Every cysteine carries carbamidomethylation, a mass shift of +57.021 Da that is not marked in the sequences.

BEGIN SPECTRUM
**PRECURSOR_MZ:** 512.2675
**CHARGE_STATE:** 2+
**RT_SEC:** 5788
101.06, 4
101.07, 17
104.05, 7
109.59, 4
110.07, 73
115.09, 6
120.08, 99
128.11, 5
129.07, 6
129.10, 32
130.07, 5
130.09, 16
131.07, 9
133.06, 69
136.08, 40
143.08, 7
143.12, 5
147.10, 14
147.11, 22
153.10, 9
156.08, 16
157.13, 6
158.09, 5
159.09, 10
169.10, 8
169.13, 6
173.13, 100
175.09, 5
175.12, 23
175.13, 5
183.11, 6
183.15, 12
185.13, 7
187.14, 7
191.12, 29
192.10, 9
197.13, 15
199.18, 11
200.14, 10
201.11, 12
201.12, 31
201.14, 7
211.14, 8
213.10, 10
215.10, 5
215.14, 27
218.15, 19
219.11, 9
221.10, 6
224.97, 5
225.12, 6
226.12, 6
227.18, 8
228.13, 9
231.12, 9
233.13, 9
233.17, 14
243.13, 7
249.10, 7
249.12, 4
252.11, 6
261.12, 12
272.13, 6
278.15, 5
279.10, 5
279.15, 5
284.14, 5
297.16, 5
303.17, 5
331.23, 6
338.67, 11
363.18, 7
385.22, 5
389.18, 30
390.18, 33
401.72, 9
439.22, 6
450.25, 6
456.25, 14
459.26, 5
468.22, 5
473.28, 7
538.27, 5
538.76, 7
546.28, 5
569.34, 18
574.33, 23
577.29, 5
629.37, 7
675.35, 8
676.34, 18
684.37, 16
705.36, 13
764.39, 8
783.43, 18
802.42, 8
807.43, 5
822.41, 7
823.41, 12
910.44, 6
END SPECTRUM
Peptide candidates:
#1 LSFPEFQR, probability 98%
Mods: none; Matched intensity: 25%; Cleavages seen: 6 of 7; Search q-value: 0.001; From protein: EF-hand domain-containing protein (CHLRE_03g200050v5, A8IXR0); Location: 55-62; Order not shown by the fragments: P4-E5
Matched peaks:
ion	m/z
immonium Q	101.07
immonium F	120.08
y1-NH3	158.09
a2	173.13
y1	175.12
b2-H2O	183.11
b2	201.12
y2	303.17
y5++	338.67
y3	450.25
y5	676.34
y6	823.41
y7	910.44

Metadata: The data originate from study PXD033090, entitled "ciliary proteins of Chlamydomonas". The sample was sourced from Chlamydomonas reinhardtii. Cilia isolated by pH shock deciliation and sucrose gradient; RIPA lysis, acetone precipitation, reduction/alkylation, trypsin digestion in SDC; nano-LC C18 (EASY-nLC1200) on Q Exactive HF-X, DDA top 20 HCD; label-free quantification. Experimental condition: strain: 21gr (CC-1690, mt+); genotype: wild type; material: cilia. Peptides were produced with trypsin as the protease. Fragmented by HCD.